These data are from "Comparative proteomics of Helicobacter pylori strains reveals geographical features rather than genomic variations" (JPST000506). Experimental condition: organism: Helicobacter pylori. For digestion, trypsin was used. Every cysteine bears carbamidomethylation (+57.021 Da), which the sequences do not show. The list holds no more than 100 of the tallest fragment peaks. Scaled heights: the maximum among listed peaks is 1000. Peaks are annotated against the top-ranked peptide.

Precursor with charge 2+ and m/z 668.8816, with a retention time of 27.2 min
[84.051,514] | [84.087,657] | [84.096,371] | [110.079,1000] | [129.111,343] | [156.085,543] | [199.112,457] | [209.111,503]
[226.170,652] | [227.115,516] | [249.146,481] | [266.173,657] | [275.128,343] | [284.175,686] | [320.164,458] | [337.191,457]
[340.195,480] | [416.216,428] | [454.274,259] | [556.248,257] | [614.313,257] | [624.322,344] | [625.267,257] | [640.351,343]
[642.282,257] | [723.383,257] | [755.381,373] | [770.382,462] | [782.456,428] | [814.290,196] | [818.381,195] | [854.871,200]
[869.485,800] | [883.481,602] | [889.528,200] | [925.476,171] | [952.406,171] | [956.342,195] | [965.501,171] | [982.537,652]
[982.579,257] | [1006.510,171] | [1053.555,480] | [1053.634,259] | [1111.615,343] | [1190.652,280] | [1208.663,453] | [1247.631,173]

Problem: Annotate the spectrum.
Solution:
m/z 284.175: y2
m/z 454.274: y4
m/z 782.456: y7
m/z 869.485: y8
m/z 982.579: y9
m/z 1111.615: y10
m/z 1208.663: y11
m/z 883.481: b8
m/z 1190.652: b11
m/z 337.191: b3-H2O
m/z 416.216: internal-LSSQ

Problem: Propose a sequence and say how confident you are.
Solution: KPELSSQLVAHK, 0.99

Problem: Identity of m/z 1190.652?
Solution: The peak at m/z 1190.652 is b11: the first 11 residues (KPELSSQLVAH), charge 1+.

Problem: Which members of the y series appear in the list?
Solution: y2, y4, y7, y8, y9, y10 and y11.